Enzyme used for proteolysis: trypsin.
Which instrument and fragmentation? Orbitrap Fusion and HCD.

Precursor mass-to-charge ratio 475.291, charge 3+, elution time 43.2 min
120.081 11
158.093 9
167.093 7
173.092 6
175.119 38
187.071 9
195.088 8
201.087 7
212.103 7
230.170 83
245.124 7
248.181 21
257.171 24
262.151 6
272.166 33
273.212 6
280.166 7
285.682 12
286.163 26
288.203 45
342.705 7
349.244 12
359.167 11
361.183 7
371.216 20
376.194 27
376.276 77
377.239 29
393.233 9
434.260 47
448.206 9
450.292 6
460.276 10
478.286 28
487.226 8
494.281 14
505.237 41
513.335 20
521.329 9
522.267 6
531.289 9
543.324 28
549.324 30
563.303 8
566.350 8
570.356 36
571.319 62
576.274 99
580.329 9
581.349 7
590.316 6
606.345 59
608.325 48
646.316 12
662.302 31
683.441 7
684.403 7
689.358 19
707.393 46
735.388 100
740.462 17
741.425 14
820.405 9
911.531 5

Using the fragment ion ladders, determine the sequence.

From precursor m/z 475.291 and charge 3+, the neutral mass comes to 1422.851 Da.

Reading the y ions from the C-terminus, with water plus a proton (19.018) as the start:
y1 376.276: +357.258 = K(+229.16)
y2 513.335: +137.059 = H
y3 570.356: +57.021 = G
y4 683.441: +113.085 = L/I
y5 740.462: +57.021 = G
Intact peptide (MH+) less the final y ion: 683.40 = residues not identified by this step

b series, reading in from the N-terminus, initial value a proton (1.007):
b1 377.239: +376.232 = F with the terminal +229.16
b2 434.260: +57.021 = G
b3 571.319: +137.059 = H
b4 684.403: +113.084 = L/I
b5 741.425: +57.022 = G
b7 911.531: +170.106 = a gap that fits A + V, or G + L/I (order open)
Subtracting water and the last b ion from MH+: 494.32 = a gap that fits H + K(+229.16) (order open)

The peptide that matches is [TMT6plex]-FGHLGLGHK[TMT6plex], with a calculated mass of 1422.850 Da. The masses do not tell L from I, so that choice is not read from the ladders.

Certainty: 99%
Ion assignments:
120.081 → Imm-F
230.170 → whole tag
257.171 → y2++
285.682 → y3++
286.163 → b3++
342.705 → b4++
349.244 → a1
371.216 → b5++
376.276 → y1
377.239 → b1
434.260 → b2
513.335 → y2
543.324 → a3
570.356 → y3
571.319 → b3
683.441 → y4
684.403 → b4
740.462 → y5
741.425 → b5
911.531 → b7